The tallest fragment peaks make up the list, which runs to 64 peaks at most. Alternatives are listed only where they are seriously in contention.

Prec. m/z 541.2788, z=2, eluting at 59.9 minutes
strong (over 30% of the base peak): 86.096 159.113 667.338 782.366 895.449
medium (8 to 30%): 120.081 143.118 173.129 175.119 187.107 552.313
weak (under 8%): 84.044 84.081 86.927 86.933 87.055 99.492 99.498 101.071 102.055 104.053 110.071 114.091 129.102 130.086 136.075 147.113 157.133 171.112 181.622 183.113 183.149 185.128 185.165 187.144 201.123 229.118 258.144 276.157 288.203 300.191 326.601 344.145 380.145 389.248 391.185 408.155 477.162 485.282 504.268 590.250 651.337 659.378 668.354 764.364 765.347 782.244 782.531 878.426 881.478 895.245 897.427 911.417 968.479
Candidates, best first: {"SVIDDYTIR": "99%"}
Elemental formula: C47H76N12O17
Precursor mass error: -1.9 ppm
Share of listed intensity explained: 74%
Bond coverage: 7 of 8
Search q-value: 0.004
Organism: Arabidopsis thaliana
Neutral mass: 1080.543 Da
Termini: one end was not made by the enzyme
Order taken from the database: S1-V2
Annotation: 86.096 (imm L/I) | 136.075 (imm Y) | 159.113 (a_2) | 175.119 (y_1) | 187.107 (b_2) | 201.123 (int ID-CO) | 229.118 (int ID) | 288.203 (y_2) | 300.191 (b_3) | 344.145 (int IDD) | 380.145 (int DYT) | 389.248 (y_3) | 552.313 (y_4) | 667.338 (y_5) | 765.347 (y_6-NH3) | 782.366 (y_6) | 878.426 (y_7-NH3) | 895.449 (y_7)

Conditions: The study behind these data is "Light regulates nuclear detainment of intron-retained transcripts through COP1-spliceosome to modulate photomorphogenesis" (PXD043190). This one is from Arabidopsis thaliana. Recorded for this sample: genotype: DCS2 overexpression (YFP tag); treatment: immunoprecipitation bait DCS2 (YFP tag). Digestion of the proteins employed trypsin. Instrument used: Orbitrap Fusion. Fragmentation used: HCD.